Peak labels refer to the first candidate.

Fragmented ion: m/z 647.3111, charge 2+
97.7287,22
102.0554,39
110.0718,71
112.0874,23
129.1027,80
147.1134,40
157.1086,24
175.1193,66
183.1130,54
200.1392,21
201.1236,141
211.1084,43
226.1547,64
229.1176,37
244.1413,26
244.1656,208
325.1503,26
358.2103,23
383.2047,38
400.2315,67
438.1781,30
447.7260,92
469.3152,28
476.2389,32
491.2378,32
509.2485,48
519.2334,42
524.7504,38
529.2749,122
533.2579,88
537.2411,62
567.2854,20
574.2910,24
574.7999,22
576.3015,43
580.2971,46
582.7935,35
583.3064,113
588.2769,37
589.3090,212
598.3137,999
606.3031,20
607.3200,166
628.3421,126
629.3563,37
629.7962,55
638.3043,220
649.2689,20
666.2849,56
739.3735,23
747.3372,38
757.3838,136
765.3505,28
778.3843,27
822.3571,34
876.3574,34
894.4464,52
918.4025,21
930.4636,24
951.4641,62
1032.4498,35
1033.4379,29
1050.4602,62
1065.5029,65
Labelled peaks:
147.1134 → y1 +K
244.1656 → y2 +P
358.2103 → y3 +N
529.2749 → y5 +GN
628.3421 → y6 +V
757.3838 → y7 +E
894.4464 → y8 +H
447.7260 → y8 2+
951.4641 → y9 +G
476.2389 → y9 2+
1065.5029 → y10 +N
533.2579 → y10 2+
582.7935 → y11 2+ +V
229.1176 → b2 +EV
537.2411 → b5 +NGH
666.2849 → b6 +E
765.3505 → b7 +V
1050.4602 → b10 +GNN
129.1027 → y1-H2O
226.1547 → y2-H2O
739.3735 → y7-H2O
524.7504 → y10-NH3 2+
211.1084 → b2-H2O
325.1503 → b3-H2O
519.2334 → b5-H2O
747.3372 → b7-H2O
918.4025 → b9-H2O
1032.4498 → b10-H2O
1033.4379 → b10-NH3
102.0554 → a1
201.1236 → a2
509.2485 → a5
638.3043 → p-H2O 2+
110.0718 → immonium H
ID: EVNGHEVGNNPK
P(correct): 99%
Runners-up: none
Modifications: none
Monoisotopic mass: 1292.6109 Da
Mass error: -2.5 ppm
Intensity explained: 49%
Backbone bonds with an ion: 10 of 11
Species: Mus musculus
Observed mass: 1292.608 Da

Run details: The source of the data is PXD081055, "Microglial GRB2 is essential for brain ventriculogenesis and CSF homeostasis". Taxon: Mus musculus. Sample conditions: material: whole brain; genotype: wild type (Grb2 fl/fl control). Digest: trypsin. Spectra were recorded on Q Exactive Plus using HCD fragmentation.